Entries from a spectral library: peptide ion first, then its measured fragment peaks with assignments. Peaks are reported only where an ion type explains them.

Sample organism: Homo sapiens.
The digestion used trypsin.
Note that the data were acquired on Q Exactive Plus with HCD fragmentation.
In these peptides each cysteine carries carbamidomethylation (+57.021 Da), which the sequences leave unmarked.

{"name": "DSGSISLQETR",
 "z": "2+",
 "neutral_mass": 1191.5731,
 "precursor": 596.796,
 "mass_to_charge": [102.055, 145.061, 173.128, 175.071, 175.119, 185.056, 201.123, 203.066, 232.092, 240.134, 242.077, 242.149, 258.143, 260.087, 276.167, 319.124, 329.109, 347.119, 405.209, 442.193, 516.241, 533.268, 646.350, 715.370, 716.361, 733.383, 846.467, 933.499, 990.521],
 "intensity": [3.7, 4.1, 6.5, 15.8, 10.3, 13.0, 6.7, 18.4, 2.3, 4.4, 17.7, 3.0, 3.6, 6.4, 18.0, 3.2, 29.9, 12.7, 7.9, 3.2, 4.0, 17.6, 23.1, 3.0, 3.8, 100.0, 27.9, 9.2, 16.3],
 "assignment": ["Imm-E", "int(SG)", "int(SI-CO)", "a2", "y1", "b2-H2O", "int(SI)", "b2", "a3", "int(GSI-H2O)", "b3-H2O", "int(LQ)", "int(GSI)", "b3", "y2", "a4", "b4-H2O", "b4", "y3", "b5-H2O", "y4-NH3", "y4", "y5", "y6-H2O", "y6-NH3", "y6", "y7", "y8", "y9"]}
Match probability: 0.99

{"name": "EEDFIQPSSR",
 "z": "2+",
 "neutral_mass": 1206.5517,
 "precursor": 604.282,
 "mass_to_charge": [101.071, 102.055, 120.081, 158.092, 175.119, 231.097, 241.082, 245.127, 259.091, 356.108, 374.121, 429.207, 446.235, 503.176, 556.283, 557.267, 574.293, 687.380, 834.449, 949.473],
 "intensity": [6.5, 18.9, 100.0, 8.0, 33.4, 18.8, 22.1, 7.0, 7.8, 30.9, 8.6, 10.1, 89.5, 10.9, 10.2, 19.0, 40.0, 37.5, 18.0, 22.0],
 "assignment": ["Imm-Q", "a1", "Imm-F", "y1-NH3", "y1", "a2", "b2-H2O", "y2-NH3", "b2", "b3-H2O", "b3", "y4-NH3", "y4", "b4-H2O", "y5-H2O", "y5-NH3", "y5", "y6", "y7", "y8"]}
Match probability: 0.99